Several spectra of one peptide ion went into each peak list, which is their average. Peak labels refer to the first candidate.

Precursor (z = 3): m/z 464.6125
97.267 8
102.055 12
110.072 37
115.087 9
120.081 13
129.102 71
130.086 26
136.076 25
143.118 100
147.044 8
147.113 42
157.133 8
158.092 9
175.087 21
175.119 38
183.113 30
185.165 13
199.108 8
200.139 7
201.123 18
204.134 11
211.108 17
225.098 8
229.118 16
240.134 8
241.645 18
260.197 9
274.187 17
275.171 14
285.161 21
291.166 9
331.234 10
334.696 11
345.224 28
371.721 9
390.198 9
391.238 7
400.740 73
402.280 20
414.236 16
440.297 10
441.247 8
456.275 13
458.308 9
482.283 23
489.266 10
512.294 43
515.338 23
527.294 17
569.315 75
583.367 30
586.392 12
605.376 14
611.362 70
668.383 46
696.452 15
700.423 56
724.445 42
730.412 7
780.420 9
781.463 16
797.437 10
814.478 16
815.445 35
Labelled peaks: 175.119: y1 +R, 345.224: y3 +GL, 482.283: y4 +H, 241.645: y4^2+, 569.315: y5 +S, 668.383: y6 +V, 334.696: y6^2+, 781.463: y7 +L, 391.238: y7^2+, 512.294: b6, 611.362: b7 +V, 724.445: b8 +L, 158.092: y1-17, 583.367: a7, 696.452: a8, 110.072: imm(H)
Likeliest peptide: RAGLGGVLVSHGLR
How sure: 0.99
Modifications: none; Calculated monoisotopic mass: 1390.8157 Da; Backbone bonds with an ion: 7 of 13; Source protein: Prophage integrase IntA (intA, P32053); Protein positions: 327-340; Species: Escherichia coli; Order taken from the database: R1-G6, G12-L13

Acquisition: Taxon: Escherichia coli. Method used for fragmentation: HCD.